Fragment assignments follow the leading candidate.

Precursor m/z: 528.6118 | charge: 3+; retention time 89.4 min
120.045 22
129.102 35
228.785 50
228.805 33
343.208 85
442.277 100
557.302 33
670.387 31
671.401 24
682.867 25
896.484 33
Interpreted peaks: 343.21 [y3 +PAR] | 442.28 [y4 +V] | 557.30 [y5 +D] | 670.39 [y6 +L] | 896.48 [y8 +PE]
Matches:
- KLPT[Phospho]PAPELDVPAR (90%)
Elemental formula: C68H115N18O23P
Mass error: +1.0 ppm
Intensity explained: 60%
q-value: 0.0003
Source protein: Kettin homolog (ketn-1, V6CLP5)
Species: Caenorhabditis elegans
Order taken from the database: K1-A6, P7-E8, P12-R14

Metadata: The sample analysed here came from Caenorhabditis elegans. The sample: material: whole animals, neuronal proteins labelled by TurboID; genotype: pan-neuronal pkc-1(A160E) gain of function; pan-neuronal TurboID; time: young adult; extract: streptavidin-enriched proteins, phosphopeptides. Protease for the digest: trypsin. Setup: Q Exactive HF, HCD.